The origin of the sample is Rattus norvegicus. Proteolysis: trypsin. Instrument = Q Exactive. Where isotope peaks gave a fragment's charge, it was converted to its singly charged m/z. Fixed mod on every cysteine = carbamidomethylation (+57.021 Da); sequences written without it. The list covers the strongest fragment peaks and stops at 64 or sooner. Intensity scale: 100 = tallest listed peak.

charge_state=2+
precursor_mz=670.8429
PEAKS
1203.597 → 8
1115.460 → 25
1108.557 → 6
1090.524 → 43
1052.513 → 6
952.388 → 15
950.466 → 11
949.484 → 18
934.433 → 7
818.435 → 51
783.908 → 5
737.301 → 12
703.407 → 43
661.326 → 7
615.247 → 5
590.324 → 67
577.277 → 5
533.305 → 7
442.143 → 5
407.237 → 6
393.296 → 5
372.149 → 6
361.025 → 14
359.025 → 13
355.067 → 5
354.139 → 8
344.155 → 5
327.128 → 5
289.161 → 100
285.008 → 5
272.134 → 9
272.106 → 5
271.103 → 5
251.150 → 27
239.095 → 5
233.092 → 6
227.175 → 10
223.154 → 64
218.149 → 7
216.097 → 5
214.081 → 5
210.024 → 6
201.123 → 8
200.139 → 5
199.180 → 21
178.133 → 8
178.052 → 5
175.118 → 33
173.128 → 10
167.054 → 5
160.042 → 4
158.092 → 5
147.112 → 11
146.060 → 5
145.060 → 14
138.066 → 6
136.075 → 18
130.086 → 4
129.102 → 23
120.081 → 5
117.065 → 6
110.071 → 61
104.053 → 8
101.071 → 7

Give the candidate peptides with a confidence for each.
HIGVCISVAN[Deamidated]NR
Posterior probability: 85%
Not ruled out: HLGVCISVAN[Deamidated]NR, 10%
Mass alone cannot separate the I and L versions.

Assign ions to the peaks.
110.071  immonium H
158.092  y1-NH3
175.118  y1
223.154  a2
251.150  b2
272.134  y2-NH3
289.161  y2
407.237  b4
661.326  y6
934.433  y8
1052.513  b10
1090.524  y10
1203.597  y11

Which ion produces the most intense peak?
The identity of the m/z 289.161 peak is y2: the last 2 residues (NR), charge 1+.

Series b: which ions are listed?
b2, b4 and b10.

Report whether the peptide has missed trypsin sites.
None present.